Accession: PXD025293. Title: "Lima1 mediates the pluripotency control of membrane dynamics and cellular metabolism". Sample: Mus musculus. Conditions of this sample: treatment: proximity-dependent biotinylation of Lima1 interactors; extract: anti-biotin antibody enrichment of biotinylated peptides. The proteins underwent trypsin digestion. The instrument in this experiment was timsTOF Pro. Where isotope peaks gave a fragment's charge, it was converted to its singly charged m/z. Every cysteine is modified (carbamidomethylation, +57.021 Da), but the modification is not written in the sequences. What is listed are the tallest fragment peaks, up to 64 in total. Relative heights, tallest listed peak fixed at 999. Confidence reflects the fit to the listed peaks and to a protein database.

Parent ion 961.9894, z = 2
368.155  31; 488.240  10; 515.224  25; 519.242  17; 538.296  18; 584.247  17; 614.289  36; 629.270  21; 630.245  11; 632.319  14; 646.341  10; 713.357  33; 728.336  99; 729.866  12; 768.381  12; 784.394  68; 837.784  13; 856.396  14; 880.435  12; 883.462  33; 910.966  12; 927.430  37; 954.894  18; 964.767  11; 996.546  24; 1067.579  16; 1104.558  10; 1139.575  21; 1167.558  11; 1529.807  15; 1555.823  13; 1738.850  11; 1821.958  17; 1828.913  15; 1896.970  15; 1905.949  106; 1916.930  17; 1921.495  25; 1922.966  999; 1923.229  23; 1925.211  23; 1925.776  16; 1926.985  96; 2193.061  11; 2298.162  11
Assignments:
  614.29 y6
  713.36 y7
  784.39 y8
  883.46 y9
  996.55 y10
  1067.58 y11
  1555.82 y15
  368.16 b3
  515.22 b4
  629.27 b5
  728.34 b6
  856.40 b7
  927.43 b8
  1139.58 b10
  1922.97 precursor
Best match: [Gln->pyro-Glu]-QQQFNVQALVAVGDHASK
Reliability: confident
Elemental formula: C84H131N25O27; Mass error: -0.2 ppm; Intensity explained: 71%; From protein: Aspartate--tRNA ligase, cytoplasmic (Dars1, Q922B2); Residues: 82-99; Stretches of unproven order: Q1-Q3, G13-K18